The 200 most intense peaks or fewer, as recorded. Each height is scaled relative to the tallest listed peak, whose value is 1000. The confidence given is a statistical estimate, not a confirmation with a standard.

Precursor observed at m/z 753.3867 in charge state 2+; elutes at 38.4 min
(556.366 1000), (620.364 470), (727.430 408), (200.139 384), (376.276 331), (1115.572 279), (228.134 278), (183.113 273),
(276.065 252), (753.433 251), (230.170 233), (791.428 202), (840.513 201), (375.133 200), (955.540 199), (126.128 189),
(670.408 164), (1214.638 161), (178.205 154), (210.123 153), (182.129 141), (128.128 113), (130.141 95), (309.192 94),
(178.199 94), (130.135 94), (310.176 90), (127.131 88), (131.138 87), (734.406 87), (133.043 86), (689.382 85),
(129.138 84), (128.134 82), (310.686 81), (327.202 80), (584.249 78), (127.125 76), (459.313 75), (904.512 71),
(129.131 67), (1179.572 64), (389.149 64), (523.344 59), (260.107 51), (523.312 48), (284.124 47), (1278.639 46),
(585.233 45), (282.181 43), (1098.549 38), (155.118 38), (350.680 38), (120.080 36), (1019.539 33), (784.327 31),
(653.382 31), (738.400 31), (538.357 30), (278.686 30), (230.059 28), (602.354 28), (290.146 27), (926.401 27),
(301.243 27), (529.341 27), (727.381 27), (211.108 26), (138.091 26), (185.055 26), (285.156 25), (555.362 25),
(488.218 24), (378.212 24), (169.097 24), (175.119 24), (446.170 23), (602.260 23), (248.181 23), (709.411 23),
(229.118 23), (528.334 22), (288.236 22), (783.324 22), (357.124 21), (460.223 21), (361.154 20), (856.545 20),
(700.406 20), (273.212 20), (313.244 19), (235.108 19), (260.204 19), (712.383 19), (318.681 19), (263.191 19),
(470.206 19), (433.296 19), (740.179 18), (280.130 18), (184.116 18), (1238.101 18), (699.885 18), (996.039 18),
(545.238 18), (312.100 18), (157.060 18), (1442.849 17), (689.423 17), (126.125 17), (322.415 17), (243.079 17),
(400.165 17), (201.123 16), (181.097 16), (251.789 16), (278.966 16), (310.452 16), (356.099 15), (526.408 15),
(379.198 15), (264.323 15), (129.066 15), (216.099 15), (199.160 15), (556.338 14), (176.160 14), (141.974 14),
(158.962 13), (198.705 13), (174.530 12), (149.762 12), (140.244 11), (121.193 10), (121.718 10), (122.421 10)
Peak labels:
376.276 y1
523.312 y2
620.364 y3
734.406 y4
791.428 y5
904.512 y6
1019.539 y7
1179.572 y8
1278.639 y9
228.134 b2
327.202 b3
602.260 b5
459.313 y2-CH4SO
556.366 y3-CH4SO
602.354 y3-H2O
670.408 y4-CH4SO
727.430 y5-CH4SO
840.513 y6-CH4SO
955.540 y7-CH4SO
1115.572 y8-CH4SO
1214.638 y9-CH4SO
210.123 b2-H2O
211.108 b2-NH3
309.192 b3-H2O
310.176 b3-NH3
470.206 b4-NH3
584.249 b5-H2O
585.233 b5-NH3
200.139 a2
285.156 internal-LGN
375.133 internal-VC(+57.02)D
389.149 internal-C(+57.02)DL
446.170 internal-C(+57.02)DLG
488.218 internal-VC(+57.02)DL
133.043 imm C(cam)
230.170 tag ion
126.125 reporter
126.128 reporter
127.125 reporter
127.131 reporter
128.128 reporter
128.134 reporter
129.131 reporter
129.138 reporter
130.135 reporter
130.141 reporter
131.138 reporter
Shortlist: {"QVVC(+57.02)DLGNPM(+15.99)K(+229.16)": "99%"}
Chemical formula: C60[13C]4H109N16[15N]O20S2; Monoisotopic mass: 1504.7581 Da; Share of listed intensity explained: 69%; Cleavages seen: 9 of 10; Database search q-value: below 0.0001; Taxon: Mus musculus; Observed mass: 1504.759 Da; Stretches of unproven order: Q1-V2

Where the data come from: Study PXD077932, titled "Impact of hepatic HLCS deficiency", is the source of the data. Biological source: Mus musculus. Sample details: run type: fraction series; material: liver; genotype: Hlcs floxed; time: 24 h fasted; tmt mix: eGFP-injected control and iCre-injected Hlcs liver knockout; fraction: 24. The digesting enzyme was trypsin. Fragmentation was carried out by HCD, with Orbitrap Fusion Lumos as the instrument.